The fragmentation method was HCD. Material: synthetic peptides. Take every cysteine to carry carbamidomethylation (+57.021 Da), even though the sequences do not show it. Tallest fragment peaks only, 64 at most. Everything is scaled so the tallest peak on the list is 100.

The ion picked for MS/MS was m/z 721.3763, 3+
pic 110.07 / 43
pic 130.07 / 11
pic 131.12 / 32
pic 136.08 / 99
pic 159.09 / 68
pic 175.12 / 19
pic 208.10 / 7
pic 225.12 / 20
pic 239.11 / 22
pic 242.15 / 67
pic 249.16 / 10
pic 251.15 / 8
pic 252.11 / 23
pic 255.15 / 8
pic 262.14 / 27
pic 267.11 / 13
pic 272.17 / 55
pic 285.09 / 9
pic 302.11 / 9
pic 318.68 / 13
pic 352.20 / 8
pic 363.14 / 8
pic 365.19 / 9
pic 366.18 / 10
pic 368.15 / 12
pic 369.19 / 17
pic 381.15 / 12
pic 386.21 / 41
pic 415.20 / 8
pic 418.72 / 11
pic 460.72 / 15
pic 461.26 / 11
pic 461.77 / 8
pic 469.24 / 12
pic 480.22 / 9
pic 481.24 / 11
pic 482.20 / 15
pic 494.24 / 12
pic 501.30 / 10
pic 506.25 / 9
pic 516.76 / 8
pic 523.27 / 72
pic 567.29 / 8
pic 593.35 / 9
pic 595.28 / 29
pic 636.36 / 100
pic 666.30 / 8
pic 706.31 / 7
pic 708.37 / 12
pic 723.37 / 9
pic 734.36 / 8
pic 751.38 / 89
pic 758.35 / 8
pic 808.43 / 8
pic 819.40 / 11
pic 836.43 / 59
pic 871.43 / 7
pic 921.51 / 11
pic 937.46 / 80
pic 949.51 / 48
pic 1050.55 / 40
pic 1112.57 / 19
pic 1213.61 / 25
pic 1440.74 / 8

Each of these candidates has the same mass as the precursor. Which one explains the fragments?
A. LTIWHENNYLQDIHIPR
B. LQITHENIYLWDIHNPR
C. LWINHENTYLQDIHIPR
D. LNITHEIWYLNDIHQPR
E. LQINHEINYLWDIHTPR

Result: B, LQITHENIYLWDIHNPR. Matching b and y ions: 2 for A, 18 for B, 2 for C, 3 for D and 3 for E.

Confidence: 99%
Matched peaks: 110.07 imm H; 136.08 imm Y; 159.09 imm W; 175.12 y_1; 225.12 b_2-17; 239.11 int TH; 242.15 b_2; 251.15 int IH; 252.11 int HN; 255.15 y_2-17; 262.14 y_4^2; 267.11 int HE; 272.17 y_2; 302.11 int WD; 318.68 y_5^2; 363.14 int HEN-18; 365.19 int IHN; 366.18 int DIH; 368.15 int THE; 369.19 y_3-17; 381.15 int HEN; 386.21 y_3; 415.20 int LWD; 418.72 b_7^2; 460.72 y_7-17^2; 469.24 y_7^2; 480.22 int DIHN; 481.24 int ITHE; 482.20 int THEN; 494.24 int HENI; 506.25 y_4-17; 523.27 y_4; 636.36 y_5; 734.36 y_6-17; 751.38 y_6; 808.43 a_7; 819.40 b_7-17; 836.43 b_7; 921.51 a_8; 937.46 y_7; 949.51 b_8; 1050.55 y_8; 1112.57 b_9; 1213.61 y_9; 1440.74 y_11